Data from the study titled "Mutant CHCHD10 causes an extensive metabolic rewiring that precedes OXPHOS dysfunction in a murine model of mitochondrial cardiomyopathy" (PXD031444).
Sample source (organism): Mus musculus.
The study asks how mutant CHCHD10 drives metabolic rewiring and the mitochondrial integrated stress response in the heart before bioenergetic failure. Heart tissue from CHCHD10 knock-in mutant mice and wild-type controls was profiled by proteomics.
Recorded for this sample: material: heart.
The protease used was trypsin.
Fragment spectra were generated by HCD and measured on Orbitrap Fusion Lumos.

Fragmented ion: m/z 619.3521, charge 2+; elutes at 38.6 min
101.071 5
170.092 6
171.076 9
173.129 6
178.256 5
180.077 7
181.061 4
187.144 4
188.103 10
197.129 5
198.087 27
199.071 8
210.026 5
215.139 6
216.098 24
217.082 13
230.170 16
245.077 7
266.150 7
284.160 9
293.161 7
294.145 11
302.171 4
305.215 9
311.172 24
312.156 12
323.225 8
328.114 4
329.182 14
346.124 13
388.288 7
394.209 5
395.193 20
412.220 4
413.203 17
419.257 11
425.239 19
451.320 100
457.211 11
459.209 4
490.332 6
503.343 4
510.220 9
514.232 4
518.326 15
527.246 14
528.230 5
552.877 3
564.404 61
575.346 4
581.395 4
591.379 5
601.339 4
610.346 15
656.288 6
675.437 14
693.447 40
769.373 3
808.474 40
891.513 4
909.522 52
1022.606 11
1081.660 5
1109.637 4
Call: QSITDELK[TMTpro] (firm)
Modifications: a TMTpro tag on K8 | Formula: C47[13C]7H93N11[15N]2O19 | Calculated mass: 1236.6886 Da | Share of listed intensity explained: 72% | Bond coverage: 7 of 7 | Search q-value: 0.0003 | Organism: Mus musculus | Order not shown by the fragments: none
Annotation:
451.32 y1
564.40 y2
909.52 y5
693.45 y3
808.47 y4
198.09 b2-H2O
216.10 b2
311.17 b3-H2O
413.20 b4-NH3
610.35 precursor-H2O++
329.18 b3
675.44 y3-H2O
527.25 b5-H2O
217.08 internal-TD
346.12 internal-TDE
312.16 b3-NH3
1022.61 y6
188.10 a2
284.16 internal-SIT-H2O
305.22 intact tag
199.07 b2-NH3
245.08 internal-DE
215.14 internal-IT
656.29 b6-H2O
528.23 b5-NH3
101.07 a1
197.13 internal-IT-H2O
1109.64 y7
891.51 y5-H2O
459.21 internal-ITDE
187.14 internal-IT-CO
302.17 internal-SIT
412.22 b4-H2O
328.11 internal-TDE-H2O
769.37 b7-H2O